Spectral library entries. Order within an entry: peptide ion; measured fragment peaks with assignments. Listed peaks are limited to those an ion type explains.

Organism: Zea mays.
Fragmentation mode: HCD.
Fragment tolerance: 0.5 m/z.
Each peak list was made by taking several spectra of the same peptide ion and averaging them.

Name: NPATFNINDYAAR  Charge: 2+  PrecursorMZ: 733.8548
175.1:1766 <y1>;
195.1:2717 <b2-NH3>;
212.1:5132 <b2>;
265.1:2148 <b3-H2O>;
266.2:4460 <b3-NH3>;
283.3:2693 <b3>;
366.2:1912 <b4-H2O>;
367.2:2202 <b4-NH3>;
480.3:4614 <y4>;
595.4:1666 <y5>;
628.5:1738 <y11++ or b6-NH3>;
709.4:6353 <y6>;
710.4:1613 <y6 13C>;
822.5:4016 <y7>;
936.5:7578 <y8>;
937.5:2698 <y8 13C>;
1083.6:8198 <y9>;
1084.6:3364 <y9 13C>;
1184.7:10000 <y10>;
1185.6:4734 <y10 13C>;
1255.7:2847 <y11>
P(correct): 99%

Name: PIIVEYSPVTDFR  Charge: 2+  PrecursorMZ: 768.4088
211.1:10000 <b2>;
322.1:6470 <y2>;
324.2:5024 <b3>;
395.2:1033 <a4>;
411.3:514 <y7++>;
423.3:1220 <b4>;
524.3:579 <a5>;
538.2:539 <y4>;
717.4:547 <y6-NH3>;
734.4:3096 <y6>;
821.4:3157 <y7>;
822.4:1294 <y7 13C>;
984.4:5024 <y8>;
985.4:2393 <y8 13C>;
1095.5:643 <y9-H2O>;
1113.5:5688 <y9>;
1114.5:3203 <y9 13C>;
1212.6:5513 <y10>;
1213.5:3240 <y10 13C>;
1325.6:3943 <y11>;
1326.7:2571 <y11 13C>;
1438.9:534 <y12>
P(correct): 99%

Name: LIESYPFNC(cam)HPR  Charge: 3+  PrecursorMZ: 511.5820
136.0:10000 <imm. Y>;
175.2:2133 <y1>;
199.2:9434 <a2>;
227.2:1666 <b2>;
272.2:3823 <y2>;
409.3:1440 <y3>;
416.1:1685 <y6++>;
464.4:8247 <y7++>;
569.4:1862 <y4>;
666.4:2278 <y5-NH3>;
683.4:4304 <y5>;
684.5:1724 <y5 13C>;
830.5:3489 <y6>;
927.5:8545 <y7>;
928.5:4666 <y7 13C>
P(correct): 99%

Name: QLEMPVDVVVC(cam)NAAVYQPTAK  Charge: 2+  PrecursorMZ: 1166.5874
214.2:2759 <a2>;
225.2:2881 <b2-NH3>;
242.2:4731 <b2>;
353.3:3564 <b3-H2O>;
354.2:4148 <b3-NH3>;
371.2:10000 <b3>;
372.3:2339 <b3 13C>;
398.2:1855 <y4-H2O>;
416.3:9580 <y4>;
417.3:2612 <y4 13C>;
484.3:2581 <b4-H2O>;
526.4:1915 <y5-H2O>;
527.4:3794 <y5-NH3>;
544.4:1941 <y5>;
707.5:4546 <y6>;
708.5:2234 <y6 13C>;
796.5:1689 <b7-NH3>;
806.5:2759 <y7>;
877.6:2869 <y8>;
894.5:1605 <b8-H2O>;
1062.6:1821 <y10>;
1157.9:1881 <precursor-H2O++>;
1222.7:5088 <y11>;
1223.7:2642 <y11 13C>;
1321.8:5098 <y12>;
1322.7:3506 <y12 13C>;
1420.8:4077 <y13>;
1421.9:2974 <y13 13C>;
1519.9:1687 <y14>;
1831.0:3628 <y17>;
1832.0:2986 <y17 13C>
P(correct): 99%